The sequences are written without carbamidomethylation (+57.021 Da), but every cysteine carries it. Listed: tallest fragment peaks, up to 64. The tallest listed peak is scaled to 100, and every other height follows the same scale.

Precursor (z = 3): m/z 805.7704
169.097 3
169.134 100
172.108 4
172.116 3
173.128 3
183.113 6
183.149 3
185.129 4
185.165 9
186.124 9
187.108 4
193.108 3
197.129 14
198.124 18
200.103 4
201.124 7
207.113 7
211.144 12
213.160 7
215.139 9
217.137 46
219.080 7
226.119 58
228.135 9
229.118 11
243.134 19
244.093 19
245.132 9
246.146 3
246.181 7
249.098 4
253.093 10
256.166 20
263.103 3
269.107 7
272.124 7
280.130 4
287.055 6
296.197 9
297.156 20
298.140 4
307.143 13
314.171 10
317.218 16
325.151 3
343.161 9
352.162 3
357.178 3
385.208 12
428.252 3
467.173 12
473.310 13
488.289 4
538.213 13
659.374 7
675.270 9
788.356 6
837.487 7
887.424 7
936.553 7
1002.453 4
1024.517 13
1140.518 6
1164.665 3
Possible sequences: {"AALEAGKPVVLDQVSMFADGVAVK": 0.90}
PTMs: none | Elemental formula: C108H179N27O33S | Monoisotopic mass: 2414.2879 Da | Error: +0.6 ppm | Intensity explained: 15% | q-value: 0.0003 | Species: Vibrio anguillarum | Residues whose order the peaks leave open: A1-L3, A5-V9, L11-D12, Q13-V14, S15-F17, A18-D19, G20-V21, V23-K24
Annotated peaks:
mz,ion
246.18,y2
317.22,y3
473.31,y5
659.37,y7
1024.52,y10
256.17,b3
385.21,b4
837.49,b9
936.55,b10
1164.67,b12

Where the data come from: Material from Vibrio anguillarum was analysed. Proteolysis: trypsin. The instrument in this experiment was Q Exactive; ions were fragmented by HCD.